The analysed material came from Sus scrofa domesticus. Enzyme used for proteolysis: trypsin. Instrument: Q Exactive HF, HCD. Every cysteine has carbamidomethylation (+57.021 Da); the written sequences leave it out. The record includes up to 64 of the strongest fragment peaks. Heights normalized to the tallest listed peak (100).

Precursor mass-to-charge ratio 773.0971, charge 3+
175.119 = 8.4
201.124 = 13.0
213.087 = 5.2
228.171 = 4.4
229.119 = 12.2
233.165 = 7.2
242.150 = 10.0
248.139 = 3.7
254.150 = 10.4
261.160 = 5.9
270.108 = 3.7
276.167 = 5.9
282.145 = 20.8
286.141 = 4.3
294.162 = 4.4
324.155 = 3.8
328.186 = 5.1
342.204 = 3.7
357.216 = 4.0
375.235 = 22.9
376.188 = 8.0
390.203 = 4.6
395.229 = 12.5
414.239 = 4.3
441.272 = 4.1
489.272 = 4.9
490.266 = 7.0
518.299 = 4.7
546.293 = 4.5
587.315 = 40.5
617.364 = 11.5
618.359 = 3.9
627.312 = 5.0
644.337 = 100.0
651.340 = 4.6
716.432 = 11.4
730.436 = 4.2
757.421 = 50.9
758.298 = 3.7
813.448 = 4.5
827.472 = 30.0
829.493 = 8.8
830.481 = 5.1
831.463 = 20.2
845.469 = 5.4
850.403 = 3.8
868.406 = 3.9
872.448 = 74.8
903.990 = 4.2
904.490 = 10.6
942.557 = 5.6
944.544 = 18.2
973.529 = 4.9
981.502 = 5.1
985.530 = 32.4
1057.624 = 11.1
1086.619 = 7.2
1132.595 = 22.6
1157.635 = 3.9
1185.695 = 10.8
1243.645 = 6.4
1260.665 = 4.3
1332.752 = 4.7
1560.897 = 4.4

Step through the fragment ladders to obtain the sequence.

At charge 3+, a precursor m/z of 773.0971 gives a neutral mass of 2316.269 Da.

y ladder from the C-terminus, baseline water + proton = 19.018:
y1 175.119: +156.101 = R
y2 276.167: +101.048 = T
y3 375.235: +99.068 = V
y4 490.266: +115.031 = D
y5 587.315: +97.049 = P
y6 644.337: +57.022 = G
y7 757.421: +113.084 = L/I
y8 872.448: +115.027 = D
y9 985.530: +113.082 = L/I
y10 1132.595: +147.065 = F
y11 1260.665: +128.070 = Q
The whole peptide (MH+) lies 1056.61 above the last y ion, matching a stretch of undetermined residues

Stepping through the b ions from the N-terminus, beginning from a proton (1.007):
b2 228.171: +227.164 = possibly K + V (order not shown)
b3 357.216: +129.045 = E
b5 617.364: +260.148 = possibly F + L/I (order not shown)
b6 716.432: +99.068 = V
b7 831.463: +115.031 = D
b8 944.544: +113.081 = L/I
b9 1057.624: +113.080 = L/I
b10 1185.695: +128.071 = Q
b11 1332.752: +147.057 = F

Putting the steps together: (227.164 Da)E(260.148 Da)VDLLQFLDLGPDVTR. This is not a full sequence. L = Leu or Ile.

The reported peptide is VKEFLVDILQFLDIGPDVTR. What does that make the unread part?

227.164: VK, 227.163 by calculation
260.148: FL, 260.152 by calculation
The whole peptide comes to 2316.273 Da, against 2316.269 measured.

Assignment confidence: secure
Interpreted peaks:
- 175.119: y(1)
- 276.167: y(2)
- 375.235: y(3)
- 490.266: y(4)
- 587.315: y(5)
- 294.162: y(5)^2
- 644.337: y(6)
- 757.421: y(7)
- 872.448: y(8)
- 985.530: y(9)
- 1132.595: y(10)
- 1260.665: y(11)
- 228.171: b(2)
- 357.216: b(3)
- 617.364: b(5)
- 716.432: b(6)
- 831.463: b(7)
- 944.544: b(8)
- 1057.624: b(9)
- 1185.695: b(10)
- 1332.752: b(11)
- 627.312: y(6)-17
- 1243.645: y(11)-17
- 813.448: b(7)-18
- 201.124: internal VT
- 213.087: internal PD
- 229.119: internal DI
- 233.165: internal FL-28
- 242.150: internal LQ
- 261.160: internal FL
- 270.108: internal GPD
- 286.141: internal DIG
- 328.186: internal LVD
- 342.204: internal DIL
- 376.188: internal FLD
- 390.203: internal EFL
- 441.272: internal LVDI
- 489.272: internal EFLV
- 518.299: internal KEFL